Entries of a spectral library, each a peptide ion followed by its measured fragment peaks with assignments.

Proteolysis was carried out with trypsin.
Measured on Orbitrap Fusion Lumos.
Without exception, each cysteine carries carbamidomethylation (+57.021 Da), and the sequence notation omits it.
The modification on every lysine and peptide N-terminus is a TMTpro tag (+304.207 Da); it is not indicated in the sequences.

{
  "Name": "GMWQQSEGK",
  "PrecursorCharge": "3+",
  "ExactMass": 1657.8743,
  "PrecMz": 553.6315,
  "mz_values": [493.276, 508.341, 679.355, 159.091, 724.415, 807.414, 362.235, 637.384, 651.360, 465.281, 451.320, 340.181, 678.355, 226.817, 187.086, 619.373, 696.381, 298.118, 315.145, 305.214, 779.418, 417.736, 835.447, 326.183, 230.170, 852.476, 492.274, 310.190, 217.082, 240.098, 946.481, 706.407, 834.461, 507.339, 310.102, 331.177, 254.675, 550.298, 510.303, 257.124, 388.288, 404.210, 327.130, 204.113, 226.832, 684.040, 239.114, 468.239, 817.433, 945.491, 935.470, 723.412, 789.387, 824.436, 494.238, 1156.098, 511.755, 944.986, 745.367, 951.497, 562.302, 806.406],
  "intensity_values": [100, 58, 43, 34, 33, 24, 21, 20, 19, 18, 14, 13, 12, 11, 10, 9, 8, 6, 6, 6, 5, 5, 5, 5, 5, 5, 5, 4, 3, 3, 3, 3, 3, 3, 3, 3, 3, 3, 3, 3, 3, 3, 3, 2, 2, 2, 2, 2, 2, 2, 2, 2, 2, 2, 2, 1, 1, 1, 1, 1, 1, 1],
  "assignment": ["b2", "y2", "b3", "W immonium", "y4", "b4", "b1", "y3", "a3", "a2", "y1", "", "", "", "", "y3-H2O", "", "", "internal WQ", "tag ion", "a4", "y5-H2O^2+", "y5-NH3", "", "", "y5", "", "y3-H2O^2+", "internal SE", "", "", "y4-H2O", "y5-H2O", "", "", "", "y2^2+", "", "", "internal QQ", "", "", "", "", "", "", "", "", "", "", "b5", "", "", "", "", "", "", "", "", "", "", ""]
}
Conf.: 0.99